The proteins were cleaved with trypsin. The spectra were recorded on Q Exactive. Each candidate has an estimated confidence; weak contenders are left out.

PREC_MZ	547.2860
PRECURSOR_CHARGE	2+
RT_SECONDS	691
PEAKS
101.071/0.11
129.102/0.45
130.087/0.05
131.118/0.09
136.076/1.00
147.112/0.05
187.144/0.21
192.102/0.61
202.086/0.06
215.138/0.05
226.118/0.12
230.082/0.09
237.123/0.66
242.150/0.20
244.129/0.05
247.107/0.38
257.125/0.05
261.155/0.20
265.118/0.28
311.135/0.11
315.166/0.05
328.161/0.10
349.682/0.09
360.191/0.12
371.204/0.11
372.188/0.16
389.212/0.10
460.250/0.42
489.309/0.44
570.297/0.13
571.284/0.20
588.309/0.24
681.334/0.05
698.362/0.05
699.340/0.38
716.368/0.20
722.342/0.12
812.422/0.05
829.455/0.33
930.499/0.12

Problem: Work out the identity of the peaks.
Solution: imm Q 101.071; y1-H2O 129.102; y1-NH3 130.087; imm Y 136.076; y1 147.112; int TL-CO 187.144; int TL 215.138; a2 237.123; int LQ 242.150; y2-NH3 244.129; b2-H2O 247.107; int QQ 257.125; y2 261.155; b2 265.118; int QQA 328.161; b3-H2O 360.191; y3-H2O 371.204; y3-NH3 372.188; y3 389.212; y4 460.250; y5-NH3 571.284; y5 588.309; y6-NH3 699.340; y6 716.368; y7-NH3 812.422; y7 829.455; y8 930.499

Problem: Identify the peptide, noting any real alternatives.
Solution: YTLQQAQNK
Reliability: very strong, 99%
Next best: -

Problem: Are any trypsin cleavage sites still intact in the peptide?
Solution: There are none.

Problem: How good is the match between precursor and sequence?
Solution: From the calculated m/z, 547.2855, an error of +1.0 ppm follows.

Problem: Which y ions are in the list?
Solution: y1, y2, y3, y4, y5, y6, y7 and y8.